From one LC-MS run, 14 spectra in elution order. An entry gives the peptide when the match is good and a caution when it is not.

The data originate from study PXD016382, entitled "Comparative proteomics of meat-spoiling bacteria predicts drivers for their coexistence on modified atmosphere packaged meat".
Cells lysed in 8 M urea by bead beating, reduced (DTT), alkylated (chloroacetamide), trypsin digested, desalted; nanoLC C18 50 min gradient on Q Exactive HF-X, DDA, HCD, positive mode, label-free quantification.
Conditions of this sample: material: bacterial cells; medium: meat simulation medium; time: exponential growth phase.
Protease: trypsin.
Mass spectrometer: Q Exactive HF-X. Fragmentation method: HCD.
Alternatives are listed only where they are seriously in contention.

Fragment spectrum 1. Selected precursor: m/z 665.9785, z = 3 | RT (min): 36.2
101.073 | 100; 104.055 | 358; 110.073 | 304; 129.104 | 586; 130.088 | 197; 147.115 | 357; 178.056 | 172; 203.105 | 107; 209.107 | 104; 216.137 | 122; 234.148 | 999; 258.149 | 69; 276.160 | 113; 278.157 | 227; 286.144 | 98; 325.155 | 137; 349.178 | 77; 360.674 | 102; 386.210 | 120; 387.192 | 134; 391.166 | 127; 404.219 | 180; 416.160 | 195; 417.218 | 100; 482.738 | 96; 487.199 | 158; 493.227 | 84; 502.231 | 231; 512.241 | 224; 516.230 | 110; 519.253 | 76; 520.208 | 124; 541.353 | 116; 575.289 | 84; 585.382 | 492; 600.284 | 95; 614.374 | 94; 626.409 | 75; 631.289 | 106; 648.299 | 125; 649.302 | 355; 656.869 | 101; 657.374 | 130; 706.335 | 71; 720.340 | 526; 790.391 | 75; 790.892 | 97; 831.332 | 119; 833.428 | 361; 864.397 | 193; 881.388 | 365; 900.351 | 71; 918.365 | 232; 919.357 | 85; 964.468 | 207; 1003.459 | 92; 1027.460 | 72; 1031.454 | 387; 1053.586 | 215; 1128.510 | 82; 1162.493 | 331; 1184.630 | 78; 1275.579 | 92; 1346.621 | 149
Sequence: GDDQGRSDSLMIAHYDSK with an M+1 precursor, confident
Identified fragments: 147.115 y1; 234.148 y2; 349.178 y3; 512.241 y4; 649.302 y5; 325.155 y5^2; 720.340 y6; 360.674 y6^2; 833.428 y7; 417.218 y7^2; 964.468 y8; 482.738 y8^2; 790.391 y14^2; 831.332 b8; 918.365 b9; 1031.454 b10; 516.230 b10^2; 1162.493 b11; 1275.579 b12; 1346.621 b13; 881.388 b16^2; 129.104 y1-H2O; 130.088 y1-NH3; 216.137 y2-H2O; 631.289 y5-H2O; 900.351 b9-H2O; 1003.459 a10; 209.107 int AH; 416.160 int HYD; 487.199 int AHYD; 101.073 immonium Q; 104.055 immonium M; 110.073 immonium H; 790.892 y14^2+i

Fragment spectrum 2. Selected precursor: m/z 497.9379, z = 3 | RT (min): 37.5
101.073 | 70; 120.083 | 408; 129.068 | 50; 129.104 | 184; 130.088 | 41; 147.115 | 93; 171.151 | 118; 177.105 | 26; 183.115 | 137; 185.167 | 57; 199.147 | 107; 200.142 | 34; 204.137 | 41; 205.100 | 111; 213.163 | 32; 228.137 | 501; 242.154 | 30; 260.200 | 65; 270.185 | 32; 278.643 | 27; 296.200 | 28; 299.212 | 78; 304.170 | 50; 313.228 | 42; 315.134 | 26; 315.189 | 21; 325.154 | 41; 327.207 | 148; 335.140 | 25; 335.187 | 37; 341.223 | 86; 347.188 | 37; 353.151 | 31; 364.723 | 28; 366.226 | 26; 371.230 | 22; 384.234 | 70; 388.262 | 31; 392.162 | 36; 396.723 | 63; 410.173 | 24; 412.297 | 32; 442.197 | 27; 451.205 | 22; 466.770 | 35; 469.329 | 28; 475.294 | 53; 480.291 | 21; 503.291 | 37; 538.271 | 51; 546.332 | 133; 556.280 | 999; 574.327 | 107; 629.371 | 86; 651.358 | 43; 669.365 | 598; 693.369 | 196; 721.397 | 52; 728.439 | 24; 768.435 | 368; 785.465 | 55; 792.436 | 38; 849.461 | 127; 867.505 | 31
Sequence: LKDTANQFADQLK, confident
Identified fragments: 147.115 y1; 260.200 y2; 388.262 y3; 503.291 y4; 574.327 y5; 721.397 y6; 849.461 y7; 129.104 y1-H2O; 130.088 y1-NH3; 371.230 y3-NH3; 101.073 immonium Q; 120.083 immonium F

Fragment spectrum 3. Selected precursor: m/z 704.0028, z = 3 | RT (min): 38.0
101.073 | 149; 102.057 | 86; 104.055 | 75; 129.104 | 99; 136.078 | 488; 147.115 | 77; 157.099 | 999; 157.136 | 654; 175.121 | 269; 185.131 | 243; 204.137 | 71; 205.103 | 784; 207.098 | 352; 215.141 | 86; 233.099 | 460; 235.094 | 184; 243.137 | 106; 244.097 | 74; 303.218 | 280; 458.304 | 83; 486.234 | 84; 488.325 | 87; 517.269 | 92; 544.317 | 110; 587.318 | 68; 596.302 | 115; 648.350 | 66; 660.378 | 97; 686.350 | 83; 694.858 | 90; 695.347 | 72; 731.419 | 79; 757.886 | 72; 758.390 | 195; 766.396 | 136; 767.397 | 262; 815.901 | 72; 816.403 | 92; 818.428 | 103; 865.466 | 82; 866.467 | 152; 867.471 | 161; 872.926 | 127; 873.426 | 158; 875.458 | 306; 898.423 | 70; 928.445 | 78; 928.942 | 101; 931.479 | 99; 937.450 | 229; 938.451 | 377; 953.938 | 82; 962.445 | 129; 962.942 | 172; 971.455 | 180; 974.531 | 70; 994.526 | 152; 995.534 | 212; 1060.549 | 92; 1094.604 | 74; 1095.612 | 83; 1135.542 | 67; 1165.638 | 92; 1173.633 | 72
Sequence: AIEEN(+0.98)QSHYTGM(+15.99)AGDLSLR with an M+1 precursor, unlikely; AIEENQ(+0.98)SHYTGM(+15.99)AGDLSLR with an M+1 precursor, unlikely; AIEENQSHYTGM(+15.99)AGDLSLR with an M+2 precursor, unlikely
Identified fragments under the best match: 175.121 y1; 488.325 y4; 660.378 y6; 185.131 b2; 157.136 a2; 104.055 immonium M; 136.078 immonium Y

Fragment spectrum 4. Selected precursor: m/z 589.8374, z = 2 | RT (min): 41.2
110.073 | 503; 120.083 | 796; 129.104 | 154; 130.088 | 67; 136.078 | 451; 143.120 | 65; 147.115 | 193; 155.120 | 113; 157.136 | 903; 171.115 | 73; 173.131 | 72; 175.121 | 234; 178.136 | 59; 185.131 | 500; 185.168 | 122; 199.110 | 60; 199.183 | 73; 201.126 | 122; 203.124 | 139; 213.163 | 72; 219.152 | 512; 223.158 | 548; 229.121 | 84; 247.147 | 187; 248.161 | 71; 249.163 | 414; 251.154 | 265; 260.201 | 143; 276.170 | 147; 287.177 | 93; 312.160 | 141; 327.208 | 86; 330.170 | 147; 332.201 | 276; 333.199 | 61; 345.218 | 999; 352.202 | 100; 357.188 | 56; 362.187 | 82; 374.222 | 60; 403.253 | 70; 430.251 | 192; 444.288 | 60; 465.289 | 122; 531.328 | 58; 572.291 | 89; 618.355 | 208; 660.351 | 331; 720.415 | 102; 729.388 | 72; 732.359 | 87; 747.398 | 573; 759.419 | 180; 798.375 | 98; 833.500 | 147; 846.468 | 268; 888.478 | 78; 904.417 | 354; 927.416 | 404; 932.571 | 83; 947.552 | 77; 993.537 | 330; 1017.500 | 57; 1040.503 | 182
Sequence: AIFVESSVPTK with an M+1 precursor, confident
Identified fragments: 147.115 y1; 248.161 y2; 345.218 y3; 444.288 y4; 618.355 y6; 747.398 y7; 846.468 y8; 993.537 y9; 185.131 b2; 332.201 b3; 129.104 y1-H2O; 130.088 y1-NH3; 327.208 y3-H2O; 729.388 y7-H2O; 157.136 a2; 171.115 int PT-CO; 199.110 int PT; 201.126 int VE-CO; 219.152 int FV-CO; 229.121 int VE; 247.147 int FV; 120.083 immonium F

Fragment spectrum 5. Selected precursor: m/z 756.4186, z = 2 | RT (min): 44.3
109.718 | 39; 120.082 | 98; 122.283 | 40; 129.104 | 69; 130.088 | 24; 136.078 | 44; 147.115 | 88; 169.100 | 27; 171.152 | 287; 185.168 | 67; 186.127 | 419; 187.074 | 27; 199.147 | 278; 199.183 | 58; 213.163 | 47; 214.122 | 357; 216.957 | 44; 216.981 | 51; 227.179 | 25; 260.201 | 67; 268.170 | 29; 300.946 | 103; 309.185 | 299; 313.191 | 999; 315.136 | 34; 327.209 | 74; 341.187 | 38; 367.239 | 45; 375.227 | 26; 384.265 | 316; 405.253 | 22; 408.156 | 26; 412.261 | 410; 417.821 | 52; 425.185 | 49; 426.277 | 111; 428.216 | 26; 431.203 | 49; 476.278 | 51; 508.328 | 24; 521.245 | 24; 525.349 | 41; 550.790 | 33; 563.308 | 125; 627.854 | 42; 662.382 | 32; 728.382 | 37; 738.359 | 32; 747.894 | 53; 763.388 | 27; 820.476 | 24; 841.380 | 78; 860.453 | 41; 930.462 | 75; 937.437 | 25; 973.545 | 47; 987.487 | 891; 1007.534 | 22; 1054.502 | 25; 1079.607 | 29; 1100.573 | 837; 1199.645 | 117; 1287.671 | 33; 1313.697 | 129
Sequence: VVNVIGNGN(-17.03)VSTDIK, possible; VVNVIGN(-17.03)GNVSTDIK, unlikely
Identified fragments under the best match: 147.115 y1; 260.201 y2; 375.227 y3; 476.278 y4; 563.308 y5; 662.382 y6; 930.462 y9; 987.487 y10; 1100.573 y11; 550.790 y11^2; 1199.645 y12; 1313.697 y13; 199.147 b2; 313.191 b3; 412.261 b4; 525.349 b5; 129.104 y1-H2O; 130.088 y1-NH3; 171.152 a2; 384.265 a4; 185.168 int VI-CO; 186.127 int VN-CO; 213.163 int VI; 214.122 int VN; 327.209 int NVI; 426.277 int VNVI

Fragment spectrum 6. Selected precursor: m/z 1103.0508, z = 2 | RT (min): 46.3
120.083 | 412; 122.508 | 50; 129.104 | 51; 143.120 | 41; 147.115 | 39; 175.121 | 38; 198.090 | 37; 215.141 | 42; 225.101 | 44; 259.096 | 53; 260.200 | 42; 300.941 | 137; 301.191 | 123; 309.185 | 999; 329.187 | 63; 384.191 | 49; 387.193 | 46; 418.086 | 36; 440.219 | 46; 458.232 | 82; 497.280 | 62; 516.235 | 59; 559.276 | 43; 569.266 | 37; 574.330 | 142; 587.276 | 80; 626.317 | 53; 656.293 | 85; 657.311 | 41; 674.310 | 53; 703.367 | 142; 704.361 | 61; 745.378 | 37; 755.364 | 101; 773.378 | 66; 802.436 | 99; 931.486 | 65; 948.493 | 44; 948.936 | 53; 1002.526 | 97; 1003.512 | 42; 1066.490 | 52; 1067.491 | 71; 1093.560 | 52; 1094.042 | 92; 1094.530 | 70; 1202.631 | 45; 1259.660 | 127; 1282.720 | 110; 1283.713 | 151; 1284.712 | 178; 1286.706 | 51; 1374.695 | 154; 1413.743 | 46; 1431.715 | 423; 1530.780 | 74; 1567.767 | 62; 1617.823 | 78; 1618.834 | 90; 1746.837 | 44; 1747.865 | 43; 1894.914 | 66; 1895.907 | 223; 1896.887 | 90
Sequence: ASGIEESVGN(+0.98)GVTAEVEGQEIK with an M+1 precursor, probable
Identified fragments: 147.115 y1; 260.200 y2; 574.330 y5; 703.367 y6; 802.436 y7; 931.486 y8; 1002.526 y9; 1202.631 y11; 1259.660 y12; 1374.695 y13; 1431.715 y14; 1530.780 y15; 1617.823 y16; 329.187 b4; 458.232 b5; 587.276 b6; 674.310 b7; 773.378 b8; 129.104 y1-H2O; 198.090 b3-H2O; 440.219 b5-H2O; 569.266 b6-H2O; 656.293 b7-H2O; 755.364 b8-H2O; 301.191 a4; 559.276 a6; 745.378 a8; 1094.042 p-NH3^2; 387.193 int SGIE; 1618.834 y16+i

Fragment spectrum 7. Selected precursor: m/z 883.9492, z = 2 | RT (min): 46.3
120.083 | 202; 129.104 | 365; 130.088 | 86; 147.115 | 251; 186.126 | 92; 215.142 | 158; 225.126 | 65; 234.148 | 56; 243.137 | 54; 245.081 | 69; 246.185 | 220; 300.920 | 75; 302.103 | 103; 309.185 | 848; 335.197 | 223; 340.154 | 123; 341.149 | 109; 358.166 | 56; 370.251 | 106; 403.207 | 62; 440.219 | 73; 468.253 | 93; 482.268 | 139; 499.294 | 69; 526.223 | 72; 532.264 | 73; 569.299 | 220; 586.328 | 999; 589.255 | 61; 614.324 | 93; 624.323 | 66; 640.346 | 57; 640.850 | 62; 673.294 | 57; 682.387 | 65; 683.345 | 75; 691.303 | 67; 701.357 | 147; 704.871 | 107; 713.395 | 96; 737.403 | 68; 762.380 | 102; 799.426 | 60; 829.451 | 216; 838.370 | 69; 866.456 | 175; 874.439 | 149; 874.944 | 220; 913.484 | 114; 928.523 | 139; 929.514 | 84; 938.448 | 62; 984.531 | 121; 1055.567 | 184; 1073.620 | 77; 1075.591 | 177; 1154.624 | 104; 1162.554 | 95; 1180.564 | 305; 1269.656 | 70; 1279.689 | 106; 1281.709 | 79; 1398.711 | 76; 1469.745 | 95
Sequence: ELDEGFFVKDPNEVK with an M+1 precursor, confident
Identified fragments: 147.115 y1; 246.185 y2; 586.328 y5; 701.357 y6; 829.451 y7; 928.523 y8; 1075.591 y9; 1279.689 y11; 640.346 y11^2; 704.871 y12^2; 762.380 y13^2; 243.137 b2; 358.166 b3; 691.303 b6; 838.370 b7; 1180.564 b10; 129.104 y1-H2O; 130.088 y1-NH3; 569.299 y5-NH3; 683.345 y6-H2O; 225.126 b2-H2O; 340.154 b3-H2O; 526.223 b5-H2O; 673.294 b6-H2O; 1162.554 b10-H2O; 215.142 a2; 874.439 p-H2O^2; 245.081 int DE; 302.103 int DEG; 341.149 int PNE; 440.219 int PNEV; 120.083 immonium F; 640.850 y11^2+i; 874.944 p-H2O^2+i

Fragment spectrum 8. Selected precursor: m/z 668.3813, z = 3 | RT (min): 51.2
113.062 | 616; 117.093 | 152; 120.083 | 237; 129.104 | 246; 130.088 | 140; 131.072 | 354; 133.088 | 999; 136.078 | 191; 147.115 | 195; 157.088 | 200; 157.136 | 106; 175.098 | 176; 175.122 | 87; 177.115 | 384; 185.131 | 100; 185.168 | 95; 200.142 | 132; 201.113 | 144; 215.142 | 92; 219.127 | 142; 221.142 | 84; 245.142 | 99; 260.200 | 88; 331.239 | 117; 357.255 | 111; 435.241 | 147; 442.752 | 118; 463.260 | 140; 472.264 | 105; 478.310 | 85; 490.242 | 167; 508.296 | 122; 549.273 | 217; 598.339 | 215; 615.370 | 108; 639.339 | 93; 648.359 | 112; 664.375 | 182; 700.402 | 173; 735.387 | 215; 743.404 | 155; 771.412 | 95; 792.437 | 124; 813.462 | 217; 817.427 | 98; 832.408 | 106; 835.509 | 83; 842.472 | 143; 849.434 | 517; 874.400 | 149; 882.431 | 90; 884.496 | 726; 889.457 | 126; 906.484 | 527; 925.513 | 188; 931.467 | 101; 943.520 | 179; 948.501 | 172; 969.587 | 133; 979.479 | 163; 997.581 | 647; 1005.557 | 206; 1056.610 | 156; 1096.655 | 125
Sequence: IAIRTEEALVNQDAFALK with an M+1 precursor, confident
Identified fragments: 147.115 y1; 260.200 y2; 331.239 y3; 478.310 y4; 664.375 y6; 792.437 y7; 906.484 y8; 1005.557 y9; 185.131 b2; 813.462 b7; 884.496 b8; 442.752 b8^2; 997.581 b9; 1096.655 b10; 129.104 y1-H2O; 130.088 y1-NH3; 889.457 y8-NH3; 157.136 a2; 969.587 a9; 120.083 immonium F

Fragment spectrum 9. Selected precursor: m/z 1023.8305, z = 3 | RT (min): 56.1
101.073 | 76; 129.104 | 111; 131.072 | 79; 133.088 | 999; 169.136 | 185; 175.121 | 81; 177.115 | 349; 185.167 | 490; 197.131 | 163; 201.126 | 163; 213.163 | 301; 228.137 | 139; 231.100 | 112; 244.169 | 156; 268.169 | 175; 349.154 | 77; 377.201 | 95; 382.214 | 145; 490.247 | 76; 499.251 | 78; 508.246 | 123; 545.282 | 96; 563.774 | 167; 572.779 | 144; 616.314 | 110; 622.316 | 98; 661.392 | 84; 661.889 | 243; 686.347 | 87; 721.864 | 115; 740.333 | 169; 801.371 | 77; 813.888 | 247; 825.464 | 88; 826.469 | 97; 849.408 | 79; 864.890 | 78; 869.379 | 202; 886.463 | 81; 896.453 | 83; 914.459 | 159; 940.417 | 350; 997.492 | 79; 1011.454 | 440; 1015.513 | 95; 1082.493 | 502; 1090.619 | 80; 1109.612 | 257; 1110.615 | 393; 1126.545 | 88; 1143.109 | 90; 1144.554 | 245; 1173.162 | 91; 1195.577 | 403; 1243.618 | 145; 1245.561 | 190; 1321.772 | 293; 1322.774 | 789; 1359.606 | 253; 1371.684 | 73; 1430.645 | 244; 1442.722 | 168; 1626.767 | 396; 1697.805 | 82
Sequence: EEVKEADITEVQAPVANYAAAETMMMAR with an M+1 precursor, confident
Identified fragments: 175.121 y1; 377.201 y3; 508.246 y4; 740.333 y6; 869.379 y7; 940.417 y8; 1011.454 y9; 1082.493 y10; 1245.561 y11; 1359.606 y12; 1430.645 y13; 1626.767 y15; 813.888 y15^2; 1697.805 y16; 849.408 y16^2; 686.347 b6; 801.371 b7; 914.459 b8; 1015.513 b9; 1144.554 b10; 572.779 b10^2; 1243.618 b11; 622.316 b11^2; 1371.684 b12; 1442.722 b13; 721.864 b13^2; 896.453 b8-H2O; 997.492 b9-H2O; 499.251 b9-H2O^2; 1126.545 b10-H2O; 563.774 b10-H2O^2; 231.100 a2; 886.463 a8; 169.136 int PV-CO; 197.131 int PV; 228.137 int VQ; 268.169 int APV; 349.154 int ANY; 382.214 int PVAN; 545.282 int PVANY; 616.314 int PVANYA; 101.073 immonium Q

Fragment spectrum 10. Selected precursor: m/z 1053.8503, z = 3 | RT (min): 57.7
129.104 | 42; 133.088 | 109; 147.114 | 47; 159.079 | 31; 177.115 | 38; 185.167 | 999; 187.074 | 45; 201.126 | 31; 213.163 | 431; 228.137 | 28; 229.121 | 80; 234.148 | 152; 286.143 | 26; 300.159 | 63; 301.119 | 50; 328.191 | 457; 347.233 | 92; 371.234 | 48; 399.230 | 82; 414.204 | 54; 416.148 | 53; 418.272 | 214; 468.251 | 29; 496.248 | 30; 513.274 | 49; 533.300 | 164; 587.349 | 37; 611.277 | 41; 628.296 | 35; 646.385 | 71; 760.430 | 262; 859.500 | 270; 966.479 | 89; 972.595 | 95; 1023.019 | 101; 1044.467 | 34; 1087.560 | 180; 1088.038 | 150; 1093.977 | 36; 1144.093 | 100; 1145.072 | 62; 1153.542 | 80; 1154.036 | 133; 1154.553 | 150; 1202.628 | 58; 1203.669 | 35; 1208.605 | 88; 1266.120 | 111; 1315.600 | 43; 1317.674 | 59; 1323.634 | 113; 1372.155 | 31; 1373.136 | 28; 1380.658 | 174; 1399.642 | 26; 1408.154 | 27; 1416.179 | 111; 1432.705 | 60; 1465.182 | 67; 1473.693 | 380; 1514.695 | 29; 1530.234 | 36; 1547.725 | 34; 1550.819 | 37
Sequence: VLDANDDEIELRDLDDDDDIVNIDALSK with an M+1 precursor, confident
Identified fragments: 147.114 y1; 234.148 y2; 347.233 y3; 418.272 y4; 533.300 y5; 646.385 y6; 760.430 y7; 859.500 y8; 1317.674 y12; 1432.705 y13; 1547.725 y14; 966.479 y17^2; 1023.019 y18^2; 1144.093 y20^2; 1208.605 y21^2; 1266.120 y22^2; 1323.634 y23^2; 1380.658 y24^2; 1416.179 y25^2; 1473.693 y26^2; 1530.234 y27^2; 213.163 b2; 328.191 b3; 399.230 b4; 513.274 b5; 628.296 b6; 1093.977 b19^2; 129.104 y1-H2O; 201.126 y4-NH3^2; 1372.155 y24-NH3^2; 1465.182 y26-NH3^2; 496.248 b5-NH3; 611.277 b6-NH3; 185.167 a2; 371.234 a4; 159.079 int DA-CO; 187.074 int DA; 228.137 int NI; 229.121 int LD; 300.159 int LDA; 301.119 int DAN; 414.204 int LDAN; 416.148 int DAND

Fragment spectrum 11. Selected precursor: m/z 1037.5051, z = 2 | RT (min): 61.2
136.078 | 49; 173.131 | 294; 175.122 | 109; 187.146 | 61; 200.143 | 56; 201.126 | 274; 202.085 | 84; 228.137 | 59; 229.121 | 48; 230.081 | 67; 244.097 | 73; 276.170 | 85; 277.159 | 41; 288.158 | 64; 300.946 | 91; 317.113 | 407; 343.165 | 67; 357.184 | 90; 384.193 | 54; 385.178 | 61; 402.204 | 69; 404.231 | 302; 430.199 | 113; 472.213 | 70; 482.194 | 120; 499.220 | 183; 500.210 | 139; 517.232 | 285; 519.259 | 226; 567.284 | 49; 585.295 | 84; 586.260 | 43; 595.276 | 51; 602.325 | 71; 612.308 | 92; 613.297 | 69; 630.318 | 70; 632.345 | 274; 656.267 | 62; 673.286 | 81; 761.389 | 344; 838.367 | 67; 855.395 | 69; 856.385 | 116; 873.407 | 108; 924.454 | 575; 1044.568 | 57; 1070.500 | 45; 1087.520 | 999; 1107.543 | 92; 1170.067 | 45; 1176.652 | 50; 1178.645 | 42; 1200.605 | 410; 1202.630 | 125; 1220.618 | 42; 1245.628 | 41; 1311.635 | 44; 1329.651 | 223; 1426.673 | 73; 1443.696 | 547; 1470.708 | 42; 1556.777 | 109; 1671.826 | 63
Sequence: SLSNDINEIYYELDQTR with an M+1 precursor, confident
Identified fragments: 175.122 y1; 276.170 y2; 404.231 y3; 519.259 y4; 632.345 y5; 761.389 y6; 924.454 y7; 1087.520 y8; 1200.605 y9; 1329.651 y10; 1443.696 y11; 1556.777 y12; 201.126 b2; 288.158 b3; 402.204 b4; 517.232 b5; 630.318 b6; 873.407 b8; 1070.500 y8-NH3; 1311.635 y10-H2O; 1426.673 y11-NH3; 384.193 b4-H2O; 385.178 b4-NH3; 499.220 b5-H2O; 500.210 b5-NH3; 612.308 b6-H2O; 613.297 b6-NH3; 855.395 b8-H2O; 856.385 b8-NH3; 173.131 a2; 602.325 a6; 200.143 int IN-CO; 202.085 int SN; 228.137 int IN; 229.121 int DI; 230.081 int ND; 244.097 int NE; 277.159 int IY; 317.113 int SND; 343.165 int NDI; 357.184 int INE; 430.199 int LSND; 472.213 int DINE; 136.078 immonium Y

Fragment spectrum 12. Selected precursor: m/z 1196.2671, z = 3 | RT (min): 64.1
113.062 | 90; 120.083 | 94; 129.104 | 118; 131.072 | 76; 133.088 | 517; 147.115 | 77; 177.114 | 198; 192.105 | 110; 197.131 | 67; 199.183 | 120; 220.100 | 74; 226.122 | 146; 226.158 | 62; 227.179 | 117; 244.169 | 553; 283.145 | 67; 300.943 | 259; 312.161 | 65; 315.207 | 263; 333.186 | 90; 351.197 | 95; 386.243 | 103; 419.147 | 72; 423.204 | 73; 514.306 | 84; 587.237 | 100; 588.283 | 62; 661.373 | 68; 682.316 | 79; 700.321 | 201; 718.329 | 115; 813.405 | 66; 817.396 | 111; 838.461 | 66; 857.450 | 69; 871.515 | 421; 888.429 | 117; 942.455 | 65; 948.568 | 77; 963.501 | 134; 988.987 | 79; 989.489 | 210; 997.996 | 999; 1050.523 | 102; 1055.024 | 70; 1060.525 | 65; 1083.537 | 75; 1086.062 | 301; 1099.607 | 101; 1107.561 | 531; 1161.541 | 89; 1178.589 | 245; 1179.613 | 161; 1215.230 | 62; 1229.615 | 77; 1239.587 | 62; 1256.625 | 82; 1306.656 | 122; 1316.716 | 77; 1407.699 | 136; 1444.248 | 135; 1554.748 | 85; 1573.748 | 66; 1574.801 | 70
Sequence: TSDAETILENSLFGLPQGSAFTQAGSSNTFQAAPK with an M+1 precursor, confident
Identified fragments: 147.115 y1; 244.169 y2; 315.207 y3; 386.243 y4; 514.306 y5; 661.373 y6; 963.501 y9; 1050.523 y10; 1107.561 y11; 1178.589 y12; 1306.656 y13; 1407.699 y14; 1554.748 y15; 813.405 y16^2; 997.996 y20^2; 1256.625 y25^2; 718.329 b7; 1161.541 b11; 129.104 y1-H2O; 226.158 y2-H2O; 988.987 y20-H2O^2; 989.489 y20-NH3^2; 587.237 b6-H2O; 700.321 b7-H2O; 942.455 b9-H2O; 1574.801 b15-NH3; 199.183 int IL-CO; 226.122 int PQ; 227.179 int IL; 283.145 int PQG; 588.283 int PQGSAF; 120.083 immonium F

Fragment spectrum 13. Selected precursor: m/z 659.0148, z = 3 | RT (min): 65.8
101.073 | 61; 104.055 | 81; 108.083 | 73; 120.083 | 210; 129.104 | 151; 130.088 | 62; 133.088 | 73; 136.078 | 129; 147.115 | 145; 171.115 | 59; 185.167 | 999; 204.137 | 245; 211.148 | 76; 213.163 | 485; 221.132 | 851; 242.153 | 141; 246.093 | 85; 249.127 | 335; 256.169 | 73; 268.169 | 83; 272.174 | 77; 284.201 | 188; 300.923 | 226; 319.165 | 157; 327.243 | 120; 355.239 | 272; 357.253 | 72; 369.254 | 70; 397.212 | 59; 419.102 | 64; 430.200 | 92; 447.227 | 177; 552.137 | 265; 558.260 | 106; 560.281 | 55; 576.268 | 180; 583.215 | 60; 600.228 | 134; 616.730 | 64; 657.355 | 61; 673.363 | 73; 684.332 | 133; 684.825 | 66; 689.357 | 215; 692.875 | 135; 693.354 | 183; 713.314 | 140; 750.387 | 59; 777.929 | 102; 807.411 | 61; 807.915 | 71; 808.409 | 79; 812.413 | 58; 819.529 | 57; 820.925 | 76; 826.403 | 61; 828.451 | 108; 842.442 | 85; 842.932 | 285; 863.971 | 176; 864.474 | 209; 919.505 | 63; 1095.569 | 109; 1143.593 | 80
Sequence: TM(+15.99)ATGIAGLSVTVDSLSAIK and an aluminium ion in place of three protons (+23.958 Da), position not fixed by the fragments, possible
Identified fragments: 147.115 y1; 1143.593 y11; 657.355 y13^2; 692.875 y14^2; 777.929 y16^2; 828.451 y17^2; 863.971 y18^2; 129.104 y1-H2O; 130.088 y1-NH3; 104.055 immonium M; 864.474 y18^2+i

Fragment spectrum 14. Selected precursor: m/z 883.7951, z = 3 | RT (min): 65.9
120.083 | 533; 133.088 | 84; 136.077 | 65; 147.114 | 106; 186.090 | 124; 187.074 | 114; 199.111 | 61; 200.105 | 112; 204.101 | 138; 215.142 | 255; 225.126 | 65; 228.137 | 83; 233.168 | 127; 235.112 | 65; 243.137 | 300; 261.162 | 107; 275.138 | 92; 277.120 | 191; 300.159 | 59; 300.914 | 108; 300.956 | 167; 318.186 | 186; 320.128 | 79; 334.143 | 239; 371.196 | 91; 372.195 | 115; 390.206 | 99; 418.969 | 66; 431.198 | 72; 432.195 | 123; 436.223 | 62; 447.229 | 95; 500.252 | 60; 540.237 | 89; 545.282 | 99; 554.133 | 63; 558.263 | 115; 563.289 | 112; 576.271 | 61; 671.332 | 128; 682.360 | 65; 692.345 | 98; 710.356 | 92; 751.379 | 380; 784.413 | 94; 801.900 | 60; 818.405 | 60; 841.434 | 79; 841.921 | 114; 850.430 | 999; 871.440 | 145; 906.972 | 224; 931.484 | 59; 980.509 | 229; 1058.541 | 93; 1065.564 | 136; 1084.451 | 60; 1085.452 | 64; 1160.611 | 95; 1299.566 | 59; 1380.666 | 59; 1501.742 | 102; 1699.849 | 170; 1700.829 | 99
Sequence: ELFEGIFIPTPEDWENLRESVK with an M+1 precursor, confident
Identified fragments: 147.114 y1; 1160.611 y9; 1501.742 y12; 751.379 y12^2; 801.900 y13^2; 1699.849 y14; 850.430 y14^2; 906.972 y15^2; 980.509 y16^2; 1065.564 y18^2; 243.137 b2; 390.206 b3; 576.271 b5; 841.921 y14-NH3^2; 225.126 b2-H2O; 372.195 b3-H2O; 558.263 b5-H2O; 215.142 a2; 187.074 int EG; 199.111 int PT; 228.137 int NL; 233.168 int LF-CO; 261.162 int LF; 277.120 int FE; 300.159 int EGI; 318.186 int GIF; 334.143 int FEG; 447.229 int LFEG; 540.237 int PTPED; 120.083 immonium F